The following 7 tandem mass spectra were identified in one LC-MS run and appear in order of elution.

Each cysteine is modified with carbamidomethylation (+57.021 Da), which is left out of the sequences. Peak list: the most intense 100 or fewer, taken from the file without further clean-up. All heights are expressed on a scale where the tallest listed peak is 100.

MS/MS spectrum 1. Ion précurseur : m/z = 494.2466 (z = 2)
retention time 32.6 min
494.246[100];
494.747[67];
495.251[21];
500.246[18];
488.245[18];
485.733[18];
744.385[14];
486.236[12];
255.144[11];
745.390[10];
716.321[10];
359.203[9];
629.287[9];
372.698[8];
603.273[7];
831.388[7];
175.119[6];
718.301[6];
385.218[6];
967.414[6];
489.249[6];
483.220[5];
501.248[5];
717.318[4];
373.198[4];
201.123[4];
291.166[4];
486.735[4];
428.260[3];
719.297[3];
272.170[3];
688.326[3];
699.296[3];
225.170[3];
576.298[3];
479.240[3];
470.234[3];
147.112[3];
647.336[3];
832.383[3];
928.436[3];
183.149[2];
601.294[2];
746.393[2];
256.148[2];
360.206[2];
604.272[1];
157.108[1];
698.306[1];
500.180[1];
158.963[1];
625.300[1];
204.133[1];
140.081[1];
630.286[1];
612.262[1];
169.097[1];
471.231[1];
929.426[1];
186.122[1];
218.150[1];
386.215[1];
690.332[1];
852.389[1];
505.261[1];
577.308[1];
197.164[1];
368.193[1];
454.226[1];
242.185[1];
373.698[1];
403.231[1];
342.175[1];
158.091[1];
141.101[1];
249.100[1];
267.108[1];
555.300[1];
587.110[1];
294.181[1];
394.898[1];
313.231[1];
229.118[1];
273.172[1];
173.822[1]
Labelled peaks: 175.119 y1, 272.170 y2, 359.203 y3, 488.245 y4, 603.273 y5, 718.301 y6, 831.388 y7, 385.218 b3, 500.246 b4, 629.287 b5, 716.321 b6, 157.108 y1-H2O, 158.091 y1-NH3, 255.144 y2-NH3, 342.175 y3-NH3, 470.234 y4-H2O, 368.193 b3-NH3, 483.220 b4-NH3, 612.262 b5-NH3, 698.306 b6-H2O, 699.296 b6-NH3, 601.294 a5, 688.326 a6, 485.733 precursor-NH3++, 494.246 precursor++, 201.123 int(ID-CO), 229.118 int(ID), 256.148 y2-NH3 13C, 273.172 y2 13C, 360.206 y3 13C, 486.236 precursor-NH3++ 13C, 486.735 precursor-NH3++ 13C2, 489.249 y4 13C, 494.747 precursor++ 13C, 495.251 precursor++ 13C2, 501.248 b4 13C, 604.272 y5 13C, 630.286 b5 13C, 717.318 b6 13C
Likeliest peptide: RIDDESPR
ID confidence: 99%
Could also be: -
Modifications: none | Molecular formula: C39H66N14O16 | Monoisotopic mass: 986.4781 Da | Precursor error: +0.5 ppm | Order not fixed by the main ion series: none

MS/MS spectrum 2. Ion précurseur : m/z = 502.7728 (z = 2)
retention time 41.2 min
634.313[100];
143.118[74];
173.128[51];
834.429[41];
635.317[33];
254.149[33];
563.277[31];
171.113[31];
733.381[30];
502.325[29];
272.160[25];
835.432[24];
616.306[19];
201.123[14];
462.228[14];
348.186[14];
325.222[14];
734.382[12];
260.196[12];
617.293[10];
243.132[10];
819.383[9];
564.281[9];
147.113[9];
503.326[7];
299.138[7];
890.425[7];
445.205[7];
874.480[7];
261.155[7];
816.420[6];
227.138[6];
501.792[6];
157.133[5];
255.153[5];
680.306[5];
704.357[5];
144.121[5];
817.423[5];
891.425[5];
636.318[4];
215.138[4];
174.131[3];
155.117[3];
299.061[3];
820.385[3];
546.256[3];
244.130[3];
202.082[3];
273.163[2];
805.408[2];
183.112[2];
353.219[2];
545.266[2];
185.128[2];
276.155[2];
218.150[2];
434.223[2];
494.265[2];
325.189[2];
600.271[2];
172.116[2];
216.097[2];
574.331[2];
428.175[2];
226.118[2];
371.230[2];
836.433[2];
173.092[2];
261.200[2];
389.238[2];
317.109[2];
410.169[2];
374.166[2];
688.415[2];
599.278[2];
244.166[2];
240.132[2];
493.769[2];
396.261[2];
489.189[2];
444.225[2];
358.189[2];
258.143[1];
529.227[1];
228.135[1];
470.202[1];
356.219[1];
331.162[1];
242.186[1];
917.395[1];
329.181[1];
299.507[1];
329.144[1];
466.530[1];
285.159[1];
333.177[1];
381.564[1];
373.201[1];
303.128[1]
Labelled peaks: 147.113 y1, 261.155 y2, 348.186 y3, 462.228 y4, 563.277 y5, 634.313 y6, 733.381 y7, 834.429 y8, 171.113 b2, 272.160 b3, 371.230 b4, 244.130 y2-NH3, 331.162 y3-NH3, 445.205 y4-NH3, 545.266 y5-H2O, 546.256 y5-NH3, 616.306 y6-H2O, 617.293 y6-NH3, 358.189 y7-H2O++, 816.420 y8-H2O, 254.149 b3-H2O, 353.219 b4-H2O, 143.118 a2, 244.166 a3, 493.769 precursor-H2O++, 173.092 int(AT), 173.128 int(TV-CO), 183.112 int(TV-H2O), 201.123 int(TV), 202.082 int(NS), 215.138 int(IT), 216.097 int(TN), 303.128 int(TNS), 374.166 int(ATNS), 144.121 a2 13C, 172.116 b2 13C, 174.131 int(TV-CO) 13C, 255.153 b3-H2O 13C, 273.163 b3 13C, 564.281 y5 13C, 635.317 y6 13C, 636.318 y6 13C2, 734.382 y7 13C, 817.423 y8-H2O 13C, 835.432 y8 13C, 836.433 y8 13C2
Likeliest peptide: GITVATNSNK
ID confidence: 99%
Could also be: -
Modifications: none | Molecular formula: C41H73N13O16 | Monoisotopic mass: 1003.5298 Da | Precursor error: +1.2 ppm | Order not fixed by the main ion series: G1-I2

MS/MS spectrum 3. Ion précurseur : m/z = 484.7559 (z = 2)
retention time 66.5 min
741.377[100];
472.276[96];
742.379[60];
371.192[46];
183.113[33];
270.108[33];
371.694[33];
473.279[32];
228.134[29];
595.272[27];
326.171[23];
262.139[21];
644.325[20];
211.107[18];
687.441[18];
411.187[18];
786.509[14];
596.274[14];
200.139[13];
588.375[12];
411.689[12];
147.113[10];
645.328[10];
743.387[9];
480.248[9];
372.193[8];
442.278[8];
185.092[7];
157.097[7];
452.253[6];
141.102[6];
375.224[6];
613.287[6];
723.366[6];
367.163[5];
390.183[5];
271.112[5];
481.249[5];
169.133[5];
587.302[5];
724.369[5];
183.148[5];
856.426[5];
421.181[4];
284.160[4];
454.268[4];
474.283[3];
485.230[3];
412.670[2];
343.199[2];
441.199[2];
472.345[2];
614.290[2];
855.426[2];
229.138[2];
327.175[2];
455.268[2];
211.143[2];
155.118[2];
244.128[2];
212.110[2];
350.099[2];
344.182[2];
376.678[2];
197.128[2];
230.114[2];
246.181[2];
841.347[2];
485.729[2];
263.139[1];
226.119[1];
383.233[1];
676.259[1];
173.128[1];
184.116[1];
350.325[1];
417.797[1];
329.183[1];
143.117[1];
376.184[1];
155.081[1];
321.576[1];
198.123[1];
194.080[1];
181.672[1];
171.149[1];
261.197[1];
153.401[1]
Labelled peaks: 147.113 y1, 262.139 y2, 375.224 y3, 472.276 y4, 587.302 y5, 644.325 y6, 741.377 y7, 371.192 y7++, 855.426 y8, 228.134 b2, 244.128 y2-H2O, 454.268 y4-H2O, 723.366 y7-H2O, 211.107 b2-NH3, 200.139 a2, 155.081 int(PG), 183.148 int(PL-CO), 211.143 int(PL), 270.108 int(PGD), 326.171 int(DPL), 367.163 int(PGDP), 441.199 int(DPLD), 480.248 int(PGDPL), 595.272 int(PGDPLD), 212.110 b2-NH3 13C, 229.138 b2 13C, 271.112 int(PGD) 13C, 327.175 int(DPL) 13C, 371.694 y7++ 13C, 372.193 y7++ 13C2, 455.268 y4-H2O 13C, 473.279 y4 13C, 474.283 y4 13C2, 481.249 int(PGDPL) 13C, 596.274 int(PGDPLD) 13C, 645.328 y6 13C, 724.369 y7-H2O 13C, 742.379 y7 13C, 743.387 y7 13C2
Likeliest peptide: INPGDPLDK
ID confidence: 99%
Could also be: -
Modifications: none | Molecular formula: C42H69N11O15 | Monoisotopic mass: 967.4975 Da | Precursor error: -0.2 ppm | Order not fixed by the main ion series: none

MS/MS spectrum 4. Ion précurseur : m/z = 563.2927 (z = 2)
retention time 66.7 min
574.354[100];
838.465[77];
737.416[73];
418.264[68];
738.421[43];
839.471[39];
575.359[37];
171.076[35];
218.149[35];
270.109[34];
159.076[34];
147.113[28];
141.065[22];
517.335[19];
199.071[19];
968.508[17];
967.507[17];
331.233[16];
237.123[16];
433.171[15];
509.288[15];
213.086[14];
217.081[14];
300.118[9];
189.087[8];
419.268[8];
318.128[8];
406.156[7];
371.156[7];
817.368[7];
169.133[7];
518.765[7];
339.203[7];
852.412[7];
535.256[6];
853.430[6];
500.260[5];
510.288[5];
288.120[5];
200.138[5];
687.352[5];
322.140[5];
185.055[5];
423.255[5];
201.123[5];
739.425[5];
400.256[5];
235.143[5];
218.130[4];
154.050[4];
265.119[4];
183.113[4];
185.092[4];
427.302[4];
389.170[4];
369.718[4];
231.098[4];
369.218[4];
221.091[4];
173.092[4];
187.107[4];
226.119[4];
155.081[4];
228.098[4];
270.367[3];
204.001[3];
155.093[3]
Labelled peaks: 147.113 y1, 218.149 y2, 331.233 y3, 418.264 y4, 517.335 y5, 574.354 y6, 737.416 y7, 369.218 y7++, 838.465 y8, 967.507 y9, 159.076 b2, 288.120 b3, 389.170 b4, 200.138 y2-H2O, 201.123 y2-NH3, 400.256 y4-H2O, 518.765 y10-H2O++, 141.065 b2-H2O, 270.109 b3-H2O, 371.156 b4-H2O, 187.107 int(VS), 189.087 int(SE-CO), 199.071 int(SE-H2O), 213.086 int(ET-H2O), 217.081 int(SE), 221.091 int(YG), 231.098 int(ET), 237.123 int(TY-CO), 265.119 int(TY), 300.118 int(SET-H2O), 318.128 int(SET), 322.140 int(TYG), 419.268 y4 13C, 575.359 y6 13C, 738.421 y7 13C, 739.425 y7 13C2, 839.471 y8 13C, 968.508 y9 13C
Likeliest peptide: ASETYGVSLAK
ID confidence: 99%
Could also be: -
Modifications: none | Molecular formula: C49H80N12O18 | Monoisotopic mass: 1124.5714 Da | Precursor error: -0.4 ppm | Order not fixed by the main ion series: A1-S2

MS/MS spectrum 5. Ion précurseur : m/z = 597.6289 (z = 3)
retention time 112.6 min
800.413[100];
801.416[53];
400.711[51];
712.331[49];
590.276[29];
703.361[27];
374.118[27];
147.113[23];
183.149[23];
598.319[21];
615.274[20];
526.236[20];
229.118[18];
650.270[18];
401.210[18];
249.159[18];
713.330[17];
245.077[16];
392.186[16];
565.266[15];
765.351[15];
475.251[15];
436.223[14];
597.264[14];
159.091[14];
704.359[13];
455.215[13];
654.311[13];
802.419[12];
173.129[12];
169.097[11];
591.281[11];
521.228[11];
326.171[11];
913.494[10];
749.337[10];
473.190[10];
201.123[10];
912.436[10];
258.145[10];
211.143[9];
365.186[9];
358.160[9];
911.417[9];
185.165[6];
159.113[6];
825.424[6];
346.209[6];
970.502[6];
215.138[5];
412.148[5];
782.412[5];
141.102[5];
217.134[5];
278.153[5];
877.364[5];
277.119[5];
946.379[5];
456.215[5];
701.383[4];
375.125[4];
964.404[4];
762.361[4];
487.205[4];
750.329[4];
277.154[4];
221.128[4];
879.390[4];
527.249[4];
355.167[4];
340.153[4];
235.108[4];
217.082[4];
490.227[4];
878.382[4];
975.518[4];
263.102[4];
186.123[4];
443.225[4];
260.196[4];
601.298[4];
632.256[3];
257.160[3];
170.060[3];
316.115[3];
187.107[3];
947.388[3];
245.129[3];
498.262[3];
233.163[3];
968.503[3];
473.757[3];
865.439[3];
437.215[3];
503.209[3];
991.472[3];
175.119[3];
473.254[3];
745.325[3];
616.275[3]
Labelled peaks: 147.113 y1, 346.209 y3, 475.251 y4, 590.276 y5, 703.361 y6, 800.413 y7, 400.711 y7++, 913.494 y8, 277.154 b2, 392.186 b3, 521.228 b4, 650.270 b5, 749.337 b6, 878.382 b7, 991.472 b8, 257.160 y2-H2O, 258.145 y2-NH3, 782.412 y7-H2O, 503.209 b4-H2O, 632.256 b5-H2O, 249.159 a2, 316.115 int(DEA), 326.171 int(PLD), 340.153 int(IDE-H2O), 358.160 int(IDE), 374.118 int(DEE), 455.215 int(PLDE), 473.190 int(DEEV), 487.205 int(IDEE), 654.311 int(PLDEAQ), 401.210 y7++ 13C, 456.215 int(PLDE) 13C, 591.281 y5 13C, 704.359 y6 13C, 801.416 y7 13C, 802.419 y7 13C2
Likeliest peptide: YIDEEVEIPLDEAQK
ID confidence: 99%
Could also be: -
Modifications: none | Molecular formula: C79H123N17O30 | Monoisotopic mass: 1789.8622 Da | Precursor error: +1.5 ppm | Order not fixed by the main ion series: Y1-I2, A13-Q14

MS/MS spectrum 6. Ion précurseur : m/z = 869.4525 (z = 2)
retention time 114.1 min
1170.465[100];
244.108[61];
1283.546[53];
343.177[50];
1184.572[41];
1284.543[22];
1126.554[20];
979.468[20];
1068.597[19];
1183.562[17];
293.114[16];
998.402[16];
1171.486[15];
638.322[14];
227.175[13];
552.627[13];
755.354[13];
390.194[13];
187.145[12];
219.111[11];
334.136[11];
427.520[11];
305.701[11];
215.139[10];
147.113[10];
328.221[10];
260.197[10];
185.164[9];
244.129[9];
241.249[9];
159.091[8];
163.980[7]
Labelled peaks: 147.113 y1, 390.194 y3, 979.468 y10, 1126.554 y11, 1183.562 y12, 215.139 b2, 328.221 b3, 244.129 y2-H2O, 187.145 a2
Likeliest peptide: TLLNLGFTSGTTAAQDK
ID confidence: 90%
Could also be: -
Modifications: none | Molecular formula: C75H124N20O27 | Monoisotopic mass: 1736.8945 Da | Precursor error: -2.3 ppm | Order not fixed by the main ion series: T1-L2, N4-L5, T8-A14, Q15-D16

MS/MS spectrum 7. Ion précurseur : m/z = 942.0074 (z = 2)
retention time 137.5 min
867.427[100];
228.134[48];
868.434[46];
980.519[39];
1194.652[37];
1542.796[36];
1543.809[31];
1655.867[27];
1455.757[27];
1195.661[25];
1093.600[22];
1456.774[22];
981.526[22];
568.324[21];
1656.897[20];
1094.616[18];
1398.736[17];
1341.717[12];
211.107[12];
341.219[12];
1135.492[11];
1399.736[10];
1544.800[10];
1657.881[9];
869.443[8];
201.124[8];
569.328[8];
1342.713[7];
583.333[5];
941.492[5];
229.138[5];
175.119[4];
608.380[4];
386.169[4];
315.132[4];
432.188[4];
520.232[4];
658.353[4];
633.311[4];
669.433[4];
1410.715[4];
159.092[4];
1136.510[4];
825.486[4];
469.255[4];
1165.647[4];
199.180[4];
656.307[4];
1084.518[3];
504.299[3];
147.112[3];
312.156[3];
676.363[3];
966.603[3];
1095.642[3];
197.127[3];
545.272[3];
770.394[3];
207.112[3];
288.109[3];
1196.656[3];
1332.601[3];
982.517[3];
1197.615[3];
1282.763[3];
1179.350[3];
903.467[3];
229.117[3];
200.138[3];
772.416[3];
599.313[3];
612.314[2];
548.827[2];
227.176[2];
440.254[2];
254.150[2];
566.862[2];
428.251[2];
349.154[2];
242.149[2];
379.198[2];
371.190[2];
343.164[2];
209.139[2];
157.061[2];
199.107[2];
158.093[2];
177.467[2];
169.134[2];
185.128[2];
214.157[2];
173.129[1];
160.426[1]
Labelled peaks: 175.119 y1, 469.255 y3, 568.324 y4, 867.427 y7, 980.519 y8, 1093.600 y9, 1194.652 y10, 1341.717 y11, 1398.736 y12, 1455.757 y13, 1542.796 y14, 1655.867 y15, 228.134 b2, 341.219 b3, 428.251 b4, 158.093 y1-NH3, 211.107 b2-NH3, 200.138 a2, 173.129 int(LS-CO), 199.180 int(LL-CO), 201.124 int(LS), 214.157 int(QL-CO), 227.176 int(LL), 242.149 int(QL), 229.138 b2 13C, 569.328 y4 13C, 868.434 y7 13C, 869.443 y7 13C2, 981.526 y8 13C, 1195.661 y10 13C, 1196.656 y10 13C2, 1342.713 y11 13C, 1399.736 y12 13C, 1543.809 y14 13C, 1544.800 y14 13C2
Likeliest peptide: VQLSGGFTLLPSDVFFR
ID confidence: 99%
Could also be: -
Modifications: none | Molecular formula: C89H135N21O24 | Monoisotopic mass: 1881.9989 Da | Precursor error: +0.7 ppm | Order not fixed by the main ion series: V1-Q2, P11-D13

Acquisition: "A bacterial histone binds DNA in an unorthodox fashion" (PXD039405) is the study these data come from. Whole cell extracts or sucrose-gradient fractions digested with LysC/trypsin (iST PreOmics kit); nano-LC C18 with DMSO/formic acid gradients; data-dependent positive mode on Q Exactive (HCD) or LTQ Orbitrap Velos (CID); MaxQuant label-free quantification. Sample conditions: organism: Bdellovibrio bacteriovorus; material: cells; extract: whole cell extract; method: Q Exactive, HCD, 120 min gradient. The digest was prepared with trypsin. Fragmentation technique: HCD.